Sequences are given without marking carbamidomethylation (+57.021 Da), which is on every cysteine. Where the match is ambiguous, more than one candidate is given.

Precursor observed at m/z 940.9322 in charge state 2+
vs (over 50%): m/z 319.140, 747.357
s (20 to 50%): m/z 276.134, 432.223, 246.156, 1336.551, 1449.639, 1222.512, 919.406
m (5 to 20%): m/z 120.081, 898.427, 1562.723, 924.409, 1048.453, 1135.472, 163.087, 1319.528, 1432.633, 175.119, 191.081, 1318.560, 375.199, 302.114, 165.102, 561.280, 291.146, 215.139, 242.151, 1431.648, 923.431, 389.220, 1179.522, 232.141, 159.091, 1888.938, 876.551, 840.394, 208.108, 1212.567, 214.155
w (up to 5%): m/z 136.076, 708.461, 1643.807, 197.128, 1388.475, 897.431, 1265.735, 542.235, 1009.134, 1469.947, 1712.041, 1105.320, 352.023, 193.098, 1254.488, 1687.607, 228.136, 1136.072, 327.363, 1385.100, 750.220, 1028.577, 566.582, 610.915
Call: [+43.0058]-FQILNSSEGDWWEAR
Probability: 99%
Modifications: carbamylation on the N-terminus
Formula: C84H117N23O27
Mass error: +0.5 ppm
Intensity explained: 66%
Bonds covered: 13 of 14
Protein's organism: Homo sapiens
Precursor neutral mass: 1879.850 Da
Order taken from the database: G9-D10
Ions assigned:
| m/z | ion |
|---|---|
| 319.140 | b2 |
| 747.357 | y5 |
| 432.223 | b3 |
| 246.156 | y2 |
| 1336.551 | y11 |
| 1449.639 | y12 |
| 1222.512 | y10 |
| 919.406 | y7 |
| 120.081 | Imm-F |
| 1562.723 | y13 |
| 1048.453 | y8 |
| 1135.472 | y9 |
| 163.087 | a1 |
| 1319.528 | y11-NH3 |
| 175.119 | y1 |
| 191.081 | b1 |
| 375.199 | y3 |
| 302.114 | b2-NH3 |
| 561.280 | y4 |
| 291.146 | a2 |
| 242.151 | internal QI |
| 159.091 | Imm-W |
| 214.155 | internal QI-CO |
| 228.136 | internal LN |

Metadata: Origin (species): Homo sapiens. Recorded for this sample: clinical group: histologically normal; time: adult; material: monocytes; extract: basic reversed-phase peptide fractionation; method: basic reversed-phase fractionation, LTQ Orbitrap Elite; fraction: 24. The digesting enzyme was trypsin. Fragmentation mode: HCD.